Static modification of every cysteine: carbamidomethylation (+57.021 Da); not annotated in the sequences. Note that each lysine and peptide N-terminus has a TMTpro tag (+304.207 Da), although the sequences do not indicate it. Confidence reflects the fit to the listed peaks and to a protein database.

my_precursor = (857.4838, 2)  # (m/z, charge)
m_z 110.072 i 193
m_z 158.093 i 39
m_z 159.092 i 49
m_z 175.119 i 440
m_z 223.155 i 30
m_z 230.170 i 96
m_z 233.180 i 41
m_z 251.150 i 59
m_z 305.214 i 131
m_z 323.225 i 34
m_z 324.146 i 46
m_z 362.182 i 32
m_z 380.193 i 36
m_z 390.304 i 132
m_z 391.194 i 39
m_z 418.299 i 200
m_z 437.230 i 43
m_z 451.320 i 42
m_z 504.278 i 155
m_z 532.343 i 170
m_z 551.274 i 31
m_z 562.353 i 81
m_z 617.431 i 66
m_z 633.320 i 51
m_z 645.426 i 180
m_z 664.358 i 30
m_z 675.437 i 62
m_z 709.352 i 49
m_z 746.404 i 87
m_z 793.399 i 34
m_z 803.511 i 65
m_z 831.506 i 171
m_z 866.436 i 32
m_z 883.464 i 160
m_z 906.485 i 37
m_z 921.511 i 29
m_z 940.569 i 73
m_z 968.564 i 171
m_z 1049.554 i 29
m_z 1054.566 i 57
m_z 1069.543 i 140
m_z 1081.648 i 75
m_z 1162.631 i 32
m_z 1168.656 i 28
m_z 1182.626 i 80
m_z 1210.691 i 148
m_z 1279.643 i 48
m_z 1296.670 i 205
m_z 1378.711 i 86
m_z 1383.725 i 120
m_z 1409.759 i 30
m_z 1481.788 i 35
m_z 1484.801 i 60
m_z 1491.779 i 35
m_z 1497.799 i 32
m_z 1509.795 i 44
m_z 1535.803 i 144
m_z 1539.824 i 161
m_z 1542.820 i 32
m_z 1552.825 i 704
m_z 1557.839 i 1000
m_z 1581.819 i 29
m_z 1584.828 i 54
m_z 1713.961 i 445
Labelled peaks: 175.119: y1 +R; 391.194: y3 +TD; 504.278: y4 +I; 633.320: y5 +E; 746.404: y6 +L; 883.464: y7 +H; 1069.543: y8 +W; 1182.626: y9 +L; 1296.670: y10 +N; 418.299: b1 +I; 532.343: b2 +N; 645.426: b3 +L; 831.506: b4 +W; 968.564: b5 +H; 1081.648: b6 +L; 1210.691: b7 +E; 158.093: y1-NH3; 866.436: y7-NH3; 1279.643: y10-NH3; 390.304: a1; 617.431: a3; 803.511: a4; 940.569: a5; 1713.961: precursor; 223.155: HL-CO internal; 251.150: HL internal; 324.146: WH internal; 362.182: HLE-H2O internal; 380.193: HLE internal; 437.230: LWH internal; 551.274: NLWH internal; 110.072: Imm-H; 159.092: Imm-W; 305.214: intact tag
First choice: INLWHLEITDR
P(correct): 99%
PTMs: only the fixed ones | Matched intensity: 55% | Bonds covered: 9 of 10 | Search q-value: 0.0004 | Precursor neutral mass: 1712.953 Da

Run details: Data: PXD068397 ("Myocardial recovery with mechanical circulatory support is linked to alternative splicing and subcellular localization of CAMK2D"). Material from Homo sapiens was analysed. The proteins were cleaved with trypsin. Data acquired on Q Exactive HF-X. Processing: isotope clusters collapsed and converted to charge 1; other peaks left as measured.